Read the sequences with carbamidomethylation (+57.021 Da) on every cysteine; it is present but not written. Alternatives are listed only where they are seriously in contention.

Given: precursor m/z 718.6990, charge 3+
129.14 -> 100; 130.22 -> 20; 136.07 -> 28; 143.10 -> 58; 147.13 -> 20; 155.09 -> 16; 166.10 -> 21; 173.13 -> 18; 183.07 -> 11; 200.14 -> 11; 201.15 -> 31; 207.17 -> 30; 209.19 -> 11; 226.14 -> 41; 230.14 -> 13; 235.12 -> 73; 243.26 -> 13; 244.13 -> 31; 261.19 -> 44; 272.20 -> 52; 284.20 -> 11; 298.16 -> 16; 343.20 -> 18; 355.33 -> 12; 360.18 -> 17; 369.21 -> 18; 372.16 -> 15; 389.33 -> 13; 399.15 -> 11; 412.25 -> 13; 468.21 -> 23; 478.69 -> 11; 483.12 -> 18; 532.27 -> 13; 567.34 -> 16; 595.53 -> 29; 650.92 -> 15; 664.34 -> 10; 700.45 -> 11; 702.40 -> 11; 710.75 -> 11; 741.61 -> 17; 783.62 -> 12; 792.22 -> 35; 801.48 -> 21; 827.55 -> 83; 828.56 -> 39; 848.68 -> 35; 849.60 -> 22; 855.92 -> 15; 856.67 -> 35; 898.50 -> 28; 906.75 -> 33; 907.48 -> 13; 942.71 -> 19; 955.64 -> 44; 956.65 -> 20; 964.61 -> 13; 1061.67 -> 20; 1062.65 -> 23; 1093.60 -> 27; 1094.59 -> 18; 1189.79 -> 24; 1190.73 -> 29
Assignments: {"147.13": "y1", "261.19": "y2", "360.18": "y3", "827.55": "y8", "964.61": "y9", "1061.67": "y10", "792.22": "y15^2", "942.71": "y18^2", "200.14": "b2", "700.45": "b8", "801.48": "b9", "1093.60": "b11", "848.68": "b17^2", "129.14": "y1-H2O", "243.26": "a3 or y2-H2O", "483.12": "b10^2 or y9^2", "1190.73": "y11 or b12", "136.07": "imm Y", "828.56": "y8 isotope", "1094.59": "b11 isotope"}
Potential peptides:
* KAAEATGATYEPHPAEAVVNK - 0.99
Mods: none; Molecular formula: C94H148N26O32; Protein match: 3-hydroxyacyl-CoA dehydrogenase (MSMEG_5720, A0R465); Organism: Mycolicibacterium smegmatis; Order not shown by the fragments: K1-A2, E4-T6, G7-A8, Y10-E11, P14-A17

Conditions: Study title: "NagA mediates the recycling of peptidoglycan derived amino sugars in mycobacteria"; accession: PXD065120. The sample is from Mycolicibacterium smegmatis. The sample: material: whole cells; medium: Middlebrook 7H9; time: mid-exponential phase (OD600 0.8); genotype: wild type. Digestion: trypsin. Mass spectrometer: Orbitrap Fusion. Fragment m/z values are accurate only to about 0.5.